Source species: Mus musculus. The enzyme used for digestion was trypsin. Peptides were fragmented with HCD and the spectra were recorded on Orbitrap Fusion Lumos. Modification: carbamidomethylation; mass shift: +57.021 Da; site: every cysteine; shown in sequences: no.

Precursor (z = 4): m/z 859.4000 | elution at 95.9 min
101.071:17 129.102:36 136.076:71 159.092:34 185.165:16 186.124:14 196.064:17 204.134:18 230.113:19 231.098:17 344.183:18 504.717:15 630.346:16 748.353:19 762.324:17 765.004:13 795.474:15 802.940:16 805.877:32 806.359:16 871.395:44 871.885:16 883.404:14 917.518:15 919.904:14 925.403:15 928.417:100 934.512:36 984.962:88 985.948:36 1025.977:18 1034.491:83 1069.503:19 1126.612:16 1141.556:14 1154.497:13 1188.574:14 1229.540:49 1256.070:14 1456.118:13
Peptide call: GPSYEDLYTQNVVINMDDQDDVHRPSLEGK
Conf.: 90%
Mods: none
Precursor error: -0.7 ppm
Share of listed intensity explained: 59%
Source protein: General transcription factor IIE subunit 1 (Gtf2e1, Q9D0D5)
Location: 243-272
Taxon: Mus musculus
Neutral mass: 3433.571 Da
Order not fixed by the main ion series: G1-L7, T9-Q10, N11-V12, D18-R24, P25-E28, G29-K30
Fragment annotation: 928.417 y(16)(2+), 984.962 y(17)(2+), 1034.491 y(18)(2+), 136.076 immonium Y, 871.395 y(15)(2+), 129.102 y(1)-18, 805.877 y(14)(2+), 748.353 y(13)(2+), 230.113 internal TQ, 204.134 y(2), 1025.977 y(18)-17(2+), 101.071 immonium Q, 762.324 b(7), 630.346 y(6), 925.403 b(8), 186.124 y(2)-18, 919.904 y(16)-17(2+), 1154.497 b(10)